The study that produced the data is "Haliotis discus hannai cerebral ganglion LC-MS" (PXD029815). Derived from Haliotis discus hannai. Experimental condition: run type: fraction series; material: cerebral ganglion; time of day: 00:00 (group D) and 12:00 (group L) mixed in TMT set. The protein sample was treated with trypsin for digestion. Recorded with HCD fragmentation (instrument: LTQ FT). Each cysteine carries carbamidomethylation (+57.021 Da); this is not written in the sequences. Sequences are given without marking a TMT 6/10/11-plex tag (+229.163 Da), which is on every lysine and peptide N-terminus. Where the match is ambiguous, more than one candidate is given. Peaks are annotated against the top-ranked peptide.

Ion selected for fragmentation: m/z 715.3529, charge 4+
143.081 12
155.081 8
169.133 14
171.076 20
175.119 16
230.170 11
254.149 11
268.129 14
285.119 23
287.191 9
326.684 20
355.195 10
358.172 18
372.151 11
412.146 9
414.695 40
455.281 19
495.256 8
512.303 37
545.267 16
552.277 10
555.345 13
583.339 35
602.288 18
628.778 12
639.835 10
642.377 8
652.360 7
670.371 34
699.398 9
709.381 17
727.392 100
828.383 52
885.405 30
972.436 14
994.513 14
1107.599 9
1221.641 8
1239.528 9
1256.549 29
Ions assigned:
- int(P(ox)G-CO), 143.081
- int(GP), 155.081
- int(P(ox)G), 171.076
- y(1), 175.119
- whole tag, 230.170
- int(GPV), 254.149
- int(GPP(ox)), 268.129
- int(P(ox)GN), 285.119
- b(1), 287.191
- y(7)^2, 358.172
- int(P(ox)GNS), 372.151
- y(8)^2, 414.695
- b(3), 455.281
- int(PP(ox)GLN), 495.256
- b(4), 512.303
- y(5), 545.267
- int(PP(ox)GLNG), 552.277
- a(5), 555.345
- b(5), 583.339
- y(6), 602.288
- y(13)^2, 628.778
- a(6), 642.377
- b(6)-H2O, 652.360
- b(6), 670.371
- a(7), 699.398
- b(7)-H2O, 709.381
- b(7), 727.392
- y(8), 828.383
- y(9), 885.405
- y(10), 972.436
- b(10), 994.513
- b(11), 1107.599
- b(12), 1221.641
- y(13)-NH3, 1239.528
- y(13), 1256.549
First choice: GPAGASGPP(ox)GLNGPVGAP(ox)GNSGP(ox)P(ox)GPSGER (prob. 0.70)
Observed mass: 2857.382 Da